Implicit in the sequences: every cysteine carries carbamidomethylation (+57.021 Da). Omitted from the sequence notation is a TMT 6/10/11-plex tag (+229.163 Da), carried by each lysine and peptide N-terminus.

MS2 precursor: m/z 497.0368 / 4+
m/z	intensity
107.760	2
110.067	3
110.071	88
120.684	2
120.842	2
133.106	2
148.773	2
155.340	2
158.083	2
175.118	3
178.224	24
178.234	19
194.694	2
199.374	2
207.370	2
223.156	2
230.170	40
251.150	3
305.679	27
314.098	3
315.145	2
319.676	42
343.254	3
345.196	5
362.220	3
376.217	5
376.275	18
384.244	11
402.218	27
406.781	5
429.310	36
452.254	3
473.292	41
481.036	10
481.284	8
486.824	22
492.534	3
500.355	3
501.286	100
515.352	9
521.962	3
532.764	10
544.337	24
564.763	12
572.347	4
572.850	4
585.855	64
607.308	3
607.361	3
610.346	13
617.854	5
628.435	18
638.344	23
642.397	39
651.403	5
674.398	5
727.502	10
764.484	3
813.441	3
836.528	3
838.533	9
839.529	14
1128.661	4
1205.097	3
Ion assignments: y1 at 376.275; y5^2 at 429.310; y6^2 at 486.824; y7^2 at 544.337; y8^2 at 617.854; y9^2 at 674.398; b1 at 345.196; b2 at 402.218; b3 at 501.286; b4 at 638.344; b4^2 at 319.676; b5^2 at 376.217; b8^2 at 564.763; y2-17 at 515.352; y3-17 at 628.435; y4-17 at 727.502; y8-64^2 at 585.855; y9-64^2 at 642.397; a3 at 473.292; a4 at 610.346; precursor-64^4 at 481.036; precursor-18^4 at 492.534; internal-HL-28 at 223.156; internal-HL at 251.150; immonium H at 110.071; whole tag at 230.170; precursor-64^4 isotope at 481.284
ID: DGVHLM[Oxidation]DDIVIRK (firm, 99%)
PTMs: oxidation on M6
Molecular formula: C81[13C]8H151N21[15N]2O25S
Mass error: -0.0 ppm
Bond coverage: 9 of 12
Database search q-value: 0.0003

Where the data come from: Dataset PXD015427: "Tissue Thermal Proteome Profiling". Source species: Rattus norvegicus. The sample was digested using trypsin. Instrument = Q Exactive; fragmentation = HCD.